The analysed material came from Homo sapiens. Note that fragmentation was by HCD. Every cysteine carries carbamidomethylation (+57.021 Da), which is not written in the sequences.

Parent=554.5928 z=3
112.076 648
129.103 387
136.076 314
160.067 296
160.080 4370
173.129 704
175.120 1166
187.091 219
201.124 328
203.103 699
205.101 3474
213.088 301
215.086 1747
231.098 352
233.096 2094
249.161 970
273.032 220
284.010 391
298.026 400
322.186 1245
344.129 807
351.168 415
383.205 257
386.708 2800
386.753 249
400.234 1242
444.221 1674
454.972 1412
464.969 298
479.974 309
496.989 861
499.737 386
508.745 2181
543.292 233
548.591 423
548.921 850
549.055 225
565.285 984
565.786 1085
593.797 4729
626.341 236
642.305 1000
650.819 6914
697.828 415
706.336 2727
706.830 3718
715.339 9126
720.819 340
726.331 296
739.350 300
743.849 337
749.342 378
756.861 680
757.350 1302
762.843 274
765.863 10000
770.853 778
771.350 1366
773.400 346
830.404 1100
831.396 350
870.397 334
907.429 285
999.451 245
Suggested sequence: MTENGLEDESRPQR (prob. 99%)
Mods: none
Share of listed intensity explained: 76%
Bonds covered: 11 of 13
Observed mass: 1660.757 Da
Order not shown by the fragments: S10-R11, P12-Q13
Peak assignments: 175.120: y1 | 203.103: internal-TE-CO | 205.101: a2 | 213.088: internal-TE-H2O | 215.086: b2-H2O | 231.098: internal-TE | 233.096: b2 | 322.186: y5++ | 344.129: b3-H2O | 383.205: y3-NH3 | 386.708: y6++ | 400.234: y3 | 444.221: y7++ | 499.737: y8-H2O++ | 508.745: y8++ | 548.591: p-H2O+++ | 548.921: p-NH3+++ | 565.285: y9++ | 565.786: y9++ 13C | 593.797: y10++ | 626.341: y5-NH3 | 642.305: y11-NH3++ | 650.819: y11++ | 706.336: y12-H2O++ | 706.830: y12-NH3++ | 715.339: y12++ | 756.861: y13-H2O++ | 757.350: y13-NH3++ | 765.863: y13++ | 999.451: y8-NH3